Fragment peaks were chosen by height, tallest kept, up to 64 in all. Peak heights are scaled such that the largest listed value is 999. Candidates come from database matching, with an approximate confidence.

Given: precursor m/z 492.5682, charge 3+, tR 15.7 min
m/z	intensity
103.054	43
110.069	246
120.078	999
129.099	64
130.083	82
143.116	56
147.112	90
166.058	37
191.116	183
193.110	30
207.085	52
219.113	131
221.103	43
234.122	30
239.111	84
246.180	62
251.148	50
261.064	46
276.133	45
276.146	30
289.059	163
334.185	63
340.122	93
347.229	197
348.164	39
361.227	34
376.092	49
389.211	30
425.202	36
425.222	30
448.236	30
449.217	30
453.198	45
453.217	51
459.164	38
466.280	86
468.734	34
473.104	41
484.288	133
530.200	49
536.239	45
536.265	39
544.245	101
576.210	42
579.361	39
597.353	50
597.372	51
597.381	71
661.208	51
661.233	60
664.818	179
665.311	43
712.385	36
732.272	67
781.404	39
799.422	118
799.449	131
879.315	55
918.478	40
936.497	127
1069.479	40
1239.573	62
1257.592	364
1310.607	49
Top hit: FAGIC(triox)HSDIHTVK (confidence 90%)
Monoisotopic mass: 1474.6875 Da
Matched intensity: 71%
Precursor neutral mass: 1474.683 Da
Order taken from the database: none
Assignments: 147.112 -> y1 | 246.180 -> y2 | 347.229 -> y3 | 484.288 -> y4 | 597.372 -> y5 | 712.385 -> y6 | 799.422 -> y7 | 936.497 -> y8 | 544.245 -> y9 2+ | 1257.592 -> y11 | 664.818 -> y12 2+ | 219.113 -> b2 | 276.133 -> b3 | 389.211 -> b4 | 879.315 -> b8 | 665.311 -> b12 2+ | 466.280 -> y4-H2O | 579.361 -> y5-H2O | 918.478 -> y8-H2O | 1069.479 -> y9-H2O | 1239.573 -> y11-H2O | 1310.607 -> y12-H2O | 191.116 -> a2 | 251.148 -> int IH | 261.064 -> int C(triox)H-CO | 289.059 -> int C(triox)H | 340.122 -> int HSD | 376.092 -> int C(triox)HS | 459.164 -> int GIC(triox)H | 110.069 -> imm(H) | 120.078 -> imm(F)

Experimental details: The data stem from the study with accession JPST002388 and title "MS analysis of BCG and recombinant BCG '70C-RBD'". Sample conditions: organism: Mycobacterium bovis BCG; medium: Sauton medium; extract: SDS-PAGE gel band, in-gel trypsin digest. Protease for the digest: trypsin. Mass spectrometer: TripleTOF 5600.